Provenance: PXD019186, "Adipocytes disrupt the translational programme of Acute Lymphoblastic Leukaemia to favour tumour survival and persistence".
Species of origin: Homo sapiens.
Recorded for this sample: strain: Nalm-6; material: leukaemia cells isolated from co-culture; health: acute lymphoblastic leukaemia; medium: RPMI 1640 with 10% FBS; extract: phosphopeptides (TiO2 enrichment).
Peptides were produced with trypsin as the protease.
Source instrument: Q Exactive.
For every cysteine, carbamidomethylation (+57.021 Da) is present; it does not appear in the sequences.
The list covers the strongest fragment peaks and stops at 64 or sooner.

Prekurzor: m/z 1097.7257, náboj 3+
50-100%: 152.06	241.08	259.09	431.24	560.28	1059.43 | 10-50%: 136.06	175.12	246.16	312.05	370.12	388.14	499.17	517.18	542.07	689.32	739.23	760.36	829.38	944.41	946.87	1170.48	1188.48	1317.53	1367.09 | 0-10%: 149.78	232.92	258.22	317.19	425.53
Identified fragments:
560.28 y6
431.24 y5
1059.43 y11-H3PO4
259.09 internal EE
241.08 internal EE-H2O
689.32 y7
829.38 y9-H3PO4
1188.48 y12-H3PO4
944.41 y10-H3PO4
1317.53 y13-H3PO4
370.12 internal EEE-H2O
760.36 y8
175.12 y1
246.16 y2
517.18 internal EEEE
388.14 internal EEE
317.19 y3
Interpretation: GDEEGLGGEEEEEEEEEEEDDS[Phospho]AEEGGAAR, probability 90%
Elemental formula: C123H184N33O71P
Monoisotopic mass: 3290.1539 Da
Precursor error: +0.4 ppm
Share of listed intensity explained: 72%
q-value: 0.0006
Protein match: Lysine-specific demethylase 2A (KDM2A, Q9Y2K7)
Location: 848-877
Observed mass: 3290.155 Da